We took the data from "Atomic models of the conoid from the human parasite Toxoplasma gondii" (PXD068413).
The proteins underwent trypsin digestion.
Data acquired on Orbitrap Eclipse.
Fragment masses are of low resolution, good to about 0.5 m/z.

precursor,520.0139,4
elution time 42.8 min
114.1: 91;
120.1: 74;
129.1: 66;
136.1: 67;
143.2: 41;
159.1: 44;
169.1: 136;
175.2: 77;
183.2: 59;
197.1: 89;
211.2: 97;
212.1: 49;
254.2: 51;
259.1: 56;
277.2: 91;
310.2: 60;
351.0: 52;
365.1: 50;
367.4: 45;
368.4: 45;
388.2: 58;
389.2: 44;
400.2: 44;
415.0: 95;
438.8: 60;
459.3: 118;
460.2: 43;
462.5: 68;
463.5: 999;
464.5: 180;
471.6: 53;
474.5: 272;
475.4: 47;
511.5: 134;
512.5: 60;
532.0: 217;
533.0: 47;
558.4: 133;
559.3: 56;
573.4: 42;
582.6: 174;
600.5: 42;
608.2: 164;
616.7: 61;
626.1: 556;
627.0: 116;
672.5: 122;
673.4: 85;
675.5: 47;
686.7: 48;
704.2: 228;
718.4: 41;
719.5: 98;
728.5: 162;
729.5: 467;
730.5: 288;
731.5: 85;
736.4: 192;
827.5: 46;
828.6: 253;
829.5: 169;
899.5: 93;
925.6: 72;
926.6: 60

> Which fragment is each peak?
175.2 (y(1)) | 573.4 (y(4)) | 474.5 (y(8)^2+) | 532.0 (y(9)^2+) | 582.6 (y(10)^2+) | 626.1 (y(11)^2+) | 675.5 (y(12)^2+) | 704.2 (y(13)^2+) | 388.2 (b(3)) | 459.3 (b(4)) | 558.4 (b(5)) | 728.5 (b(7)) | 827.5 (b(8)) | 197.1 (a(2)) | 136.1 (immonium Y) | 460.2 (b(4) M+1) | 559.3 (b(5) M+1)

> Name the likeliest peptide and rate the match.
SHYAVLGVSTDASSEEIRR [0.99]